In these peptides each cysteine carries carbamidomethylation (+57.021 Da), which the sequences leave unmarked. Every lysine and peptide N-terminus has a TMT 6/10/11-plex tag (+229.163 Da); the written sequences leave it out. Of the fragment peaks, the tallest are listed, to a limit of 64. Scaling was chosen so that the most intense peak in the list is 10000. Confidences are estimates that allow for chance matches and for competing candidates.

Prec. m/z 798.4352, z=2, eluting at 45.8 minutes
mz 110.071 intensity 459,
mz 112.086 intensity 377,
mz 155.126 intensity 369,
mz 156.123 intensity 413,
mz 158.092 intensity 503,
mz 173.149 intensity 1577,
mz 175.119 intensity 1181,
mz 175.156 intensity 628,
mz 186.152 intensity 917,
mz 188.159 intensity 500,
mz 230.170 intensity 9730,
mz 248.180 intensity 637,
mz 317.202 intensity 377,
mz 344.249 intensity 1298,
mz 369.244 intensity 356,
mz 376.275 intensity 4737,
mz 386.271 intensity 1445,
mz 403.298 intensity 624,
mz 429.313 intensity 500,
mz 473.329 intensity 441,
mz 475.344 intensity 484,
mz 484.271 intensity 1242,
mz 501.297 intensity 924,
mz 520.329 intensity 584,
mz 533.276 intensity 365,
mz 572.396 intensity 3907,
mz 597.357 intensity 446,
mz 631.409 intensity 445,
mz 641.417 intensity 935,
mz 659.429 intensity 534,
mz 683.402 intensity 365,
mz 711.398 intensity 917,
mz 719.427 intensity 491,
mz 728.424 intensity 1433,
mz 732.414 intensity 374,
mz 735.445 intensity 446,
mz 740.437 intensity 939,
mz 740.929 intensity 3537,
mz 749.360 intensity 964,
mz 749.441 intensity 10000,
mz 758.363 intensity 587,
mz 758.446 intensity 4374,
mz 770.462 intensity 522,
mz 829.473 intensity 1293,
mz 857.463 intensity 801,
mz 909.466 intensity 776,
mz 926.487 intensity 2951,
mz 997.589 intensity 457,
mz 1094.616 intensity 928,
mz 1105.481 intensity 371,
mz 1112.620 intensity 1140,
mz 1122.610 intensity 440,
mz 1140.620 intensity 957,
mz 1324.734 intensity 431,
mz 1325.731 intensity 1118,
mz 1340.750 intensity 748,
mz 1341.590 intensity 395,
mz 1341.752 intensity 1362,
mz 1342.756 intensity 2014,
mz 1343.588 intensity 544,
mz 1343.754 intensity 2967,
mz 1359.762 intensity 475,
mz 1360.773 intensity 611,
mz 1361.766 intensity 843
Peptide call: RDLNES[Phospho]PVK
Confidence: near certain
Other contenders: none
Modified residues: phosphorylation on S6 | Calculated mass: 1594.8486 Da | Error: +4.6 ppm | Explained intensity: 53% | Cleavages seen: 7 of 8 | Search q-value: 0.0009 | Protein: BRCA1-A complex subunit RAP80 (UIMC1, Q96RL1) | Precursor neutral mass: 1594.856 Da | Order not fixed by the main ion series: L3-N4
Explained peaks: precursor-H3PO4²⁺ 749.441, intact tag 230.170, y1 376.275, y3 572.396, b6-H3PO4 926.487, b1 386.271, b4 728.424, a5 829.473, b2-NH3 484.271, y8-H3PO4 1112.620, y4-H3PO4 641.417, b2 501.297, b4-NH3 711.398, b5 857.463, y5-H3PO4 770.462, y2 475.344, y7-H3PO4 997.589, b3-NH3 597.357, b8-H3PO4 1122.610, imm. R-NH3 112.086

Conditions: The analysed material came from Homo sapiens. Experimental condition: strain: HuCCT1; material: biliary tract cancer cells; extract: IMAC phosphopeptide enrichment. The digestion used trypsin. Acquired on Q Exactive.